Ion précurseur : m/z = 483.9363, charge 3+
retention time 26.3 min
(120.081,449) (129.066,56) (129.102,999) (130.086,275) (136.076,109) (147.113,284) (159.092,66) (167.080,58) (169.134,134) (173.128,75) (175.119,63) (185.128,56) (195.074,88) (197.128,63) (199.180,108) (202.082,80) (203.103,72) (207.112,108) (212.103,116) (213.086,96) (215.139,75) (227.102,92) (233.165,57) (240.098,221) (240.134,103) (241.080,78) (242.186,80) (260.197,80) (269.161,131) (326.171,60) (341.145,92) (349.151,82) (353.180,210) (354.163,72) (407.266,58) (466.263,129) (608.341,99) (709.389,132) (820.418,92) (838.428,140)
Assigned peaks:
m/z 147.113: y1 +K
m/z 260.197: y2 +I
m/z 407.266: y3 +F
m/z 608.341: y5 +SN
m/z 709.389: y6 +T
m/z 838.428: y7 +E
m/z 129.102: y1-H2O
m/z 130.086: y1-NH3
m/z 242.186: y2-H2O
m/z 820.418: y7-H2O
m/z 240.098: b2-H2O
m/z 241.080: b2-NH3
m/z 353.180: b3-H2O
m/z 354.163: b3-NH3
m/z 466.263: b4-H2O
m/z 202.082: internal SN
m/z 349.151: internal SNF
m/z 120.081: imm F
Putative peptide: QEIIKETSNFIK (very high)
Monoisotopic mass: 1448.7875 Da
Precursor mass error: -0.3 ppm
Explained intensity: 65%
Cleavages seen: 6 of 11
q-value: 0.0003
Residues the ladder does not order: Q1-K5, S8-N9

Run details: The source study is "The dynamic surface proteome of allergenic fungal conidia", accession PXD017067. Experimental condition: organism: Alternaria alternata; material: resting conidia. Proteolysis: trypsin. Instrument | Q Exactive.